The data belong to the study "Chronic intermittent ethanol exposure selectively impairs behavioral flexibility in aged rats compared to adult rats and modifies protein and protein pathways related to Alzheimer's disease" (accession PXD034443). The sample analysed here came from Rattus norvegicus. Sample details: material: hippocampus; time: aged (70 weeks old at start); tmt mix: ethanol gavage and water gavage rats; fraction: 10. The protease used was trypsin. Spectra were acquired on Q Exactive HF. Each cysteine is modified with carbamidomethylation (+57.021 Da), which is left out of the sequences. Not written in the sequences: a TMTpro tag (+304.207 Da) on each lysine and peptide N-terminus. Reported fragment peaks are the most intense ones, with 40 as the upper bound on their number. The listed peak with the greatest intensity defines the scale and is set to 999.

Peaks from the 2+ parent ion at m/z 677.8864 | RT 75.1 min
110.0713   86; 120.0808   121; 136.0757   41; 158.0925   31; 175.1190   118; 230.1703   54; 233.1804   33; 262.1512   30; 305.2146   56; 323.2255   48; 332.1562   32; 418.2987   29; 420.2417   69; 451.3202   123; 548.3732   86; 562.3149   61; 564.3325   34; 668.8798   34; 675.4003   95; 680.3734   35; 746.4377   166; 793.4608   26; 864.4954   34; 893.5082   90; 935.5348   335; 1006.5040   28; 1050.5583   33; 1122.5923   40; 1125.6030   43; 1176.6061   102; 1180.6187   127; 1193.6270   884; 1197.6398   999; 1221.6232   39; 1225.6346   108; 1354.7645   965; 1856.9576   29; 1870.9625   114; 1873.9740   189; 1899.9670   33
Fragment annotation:
| m/z | ion |
|---|---|
| 175.1190 | y1 |
| 262.1512 | y2 |
| 680.3734 | y6 |
| 793.4608 | y7 |
| 864.4954 | y8 |
| 935.5348 | y9 |
| 420.2417 | b1 |
| 562.3149 | b3 |
| 675.4003 | b4 |
| 746.4377 | b5 |
| 893.5082 | b6 |
| 158.0925 | y1-NH3 |
| 332.1562 | y3-NH3 |
| 668.8798 | p-H2O^2+ |
| 1354.7645 | p |
| 120.0808 | imm. F |
| 305.2146 | cleaved tag |
Likeliest peptide: DAALAFLSSR
Conf.: almost certain, 99%
Chemical formula: C54[13C]7H100N14[15N]2O18
Precursor mass error: +0.4 ppm
Share of listed intensity explained: 41%
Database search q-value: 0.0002
Protein: U5 small nuclear ribonucleoprotein TSSC4 (Tssc4, Q5XIB1)
Protein's organism: Rattus norvegicus
Observed mass: 1353.758 Da